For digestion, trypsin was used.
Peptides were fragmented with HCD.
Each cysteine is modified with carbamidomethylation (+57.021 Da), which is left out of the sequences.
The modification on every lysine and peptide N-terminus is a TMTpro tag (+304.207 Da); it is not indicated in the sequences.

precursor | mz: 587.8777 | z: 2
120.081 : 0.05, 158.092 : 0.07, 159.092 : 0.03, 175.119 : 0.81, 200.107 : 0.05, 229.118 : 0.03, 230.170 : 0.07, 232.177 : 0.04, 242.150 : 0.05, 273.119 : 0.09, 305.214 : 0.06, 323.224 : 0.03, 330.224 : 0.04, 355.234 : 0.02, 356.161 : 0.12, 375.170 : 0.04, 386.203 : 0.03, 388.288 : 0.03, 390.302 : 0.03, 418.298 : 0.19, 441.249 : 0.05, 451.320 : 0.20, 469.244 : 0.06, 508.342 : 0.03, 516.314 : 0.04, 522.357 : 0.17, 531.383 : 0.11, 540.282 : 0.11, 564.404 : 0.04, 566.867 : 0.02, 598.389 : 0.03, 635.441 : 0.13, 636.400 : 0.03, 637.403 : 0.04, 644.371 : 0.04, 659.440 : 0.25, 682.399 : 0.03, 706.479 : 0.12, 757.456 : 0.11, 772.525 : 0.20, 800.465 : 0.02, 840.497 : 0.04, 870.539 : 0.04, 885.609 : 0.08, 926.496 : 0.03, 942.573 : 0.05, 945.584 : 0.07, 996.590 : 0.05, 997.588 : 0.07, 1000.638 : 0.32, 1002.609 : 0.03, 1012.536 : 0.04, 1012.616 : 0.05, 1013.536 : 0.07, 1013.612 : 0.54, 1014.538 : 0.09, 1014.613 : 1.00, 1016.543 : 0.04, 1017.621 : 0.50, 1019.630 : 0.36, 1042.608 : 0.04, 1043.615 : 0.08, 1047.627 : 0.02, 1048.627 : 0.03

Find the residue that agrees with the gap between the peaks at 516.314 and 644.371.
Gap 128.057: glutamine (Q), residue mass 128.059.

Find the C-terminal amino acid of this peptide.
R, that is, arginine.

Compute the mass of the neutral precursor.
The calculation (m/z − 1.00728) × 2 returns 1173.741 Da.

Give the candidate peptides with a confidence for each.
LLQIIDR
Chance of being right: 99%

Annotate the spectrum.
  175.119 y1
  516.314 y4
  644.371 y5
  757.456 y6
  418.298 b1
  531.383 b2
  659.440 b3
  772.525 b4
  885.609 b5
  1000.638 b6
  158.092 y1-NH3
  273.119 y2-NH3
  386.203 y3-NH3
  390.302 a1
  355.234 int(LQI)
  305.214 intact tag

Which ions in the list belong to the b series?
b1, b2, b3, b4, b5 and b6.